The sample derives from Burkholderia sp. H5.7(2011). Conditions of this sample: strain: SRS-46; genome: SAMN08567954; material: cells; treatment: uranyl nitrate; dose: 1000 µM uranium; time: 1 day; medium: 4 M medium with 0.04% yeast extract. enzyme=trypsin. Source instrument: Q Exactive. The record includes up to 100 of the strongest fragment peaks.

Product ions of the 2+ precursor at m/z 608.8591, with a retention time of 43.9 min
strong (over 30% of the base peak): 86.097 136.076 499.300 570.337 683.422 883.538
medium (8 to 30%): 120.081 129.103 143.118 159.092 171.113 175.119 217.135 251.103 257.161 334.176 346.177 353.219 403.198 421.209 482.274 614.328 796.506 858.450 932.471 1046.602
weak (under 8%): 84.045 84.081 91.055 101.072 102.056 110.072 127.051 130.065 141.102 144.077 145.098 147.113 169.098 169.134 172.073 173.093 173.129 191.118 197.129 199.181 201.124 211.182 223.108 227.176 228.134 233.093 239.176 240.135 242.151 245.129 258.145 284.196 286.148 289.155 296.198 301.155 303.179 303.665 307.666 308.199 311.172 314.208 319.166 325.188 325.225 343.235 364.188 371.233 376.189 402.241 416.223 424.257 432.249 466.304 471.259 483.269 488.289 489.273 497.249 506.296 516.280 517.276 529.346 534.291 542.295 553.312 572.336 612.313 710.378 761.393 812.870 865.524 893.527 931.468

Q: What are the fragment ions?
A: 84.05 = Imm-Q-NH3, 86.10 = Imm-L/I, 101.07 = Imm-Q, 136.08 = Imm-Y, 141.10 = internal AP-CO, 143.12 = a2, 169.10 = internal AP, 169.13 = internal PV-CO, 171.11 = b2, 173.13 = internal SL-CO, 175.12 = y1, 197.13 = internal PV, 199.18 = internal LL-CO, 201.12 = internal SL, 223.11 = internal YS-CO, 227.18 = internal LL, 228.13 = internal VQ, 233.09 = internal YS-H2O, 251.10 = internal YS, 286.15 = y2-NH3, 296.20 = internal SLL-H2O, 303.18 = y2, 314.21 = internal SLL, 325.19 = internal PVQ, 334.18 = b3, 346.18 = internal LYS-H2O, 364.19 = internal LYS, 403.20 = b4-H2O, 421.21 = b4, 482.27 = y4-NH3, 499.30 = y4, 506.30 = a5, 516.28 = b5-H2O, 534.29 = b5, 553.31 = y5-NH3, 570.34 = y5, 683.42 = y6, 796.51 = y7, 865.52 = y8-H2O, 883.54 = y8, 1046.60 = y9

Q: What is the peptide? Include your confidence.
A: GLYSLLAPVQR
How sure: high
Also possible: none

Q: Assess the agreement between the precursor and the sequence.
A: Against the calculated m/z of 608.8561, the error is +5.0 ppm.

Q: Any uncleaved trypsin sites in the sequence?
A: None were missed.

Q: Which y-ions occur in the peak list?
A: y1, y2, y4, y5, y6, y7, y8 and y9.

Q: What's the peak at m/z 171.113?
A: The m/z 171.113 peak is b2, meaning the first 2 residues (GL), charge 1+.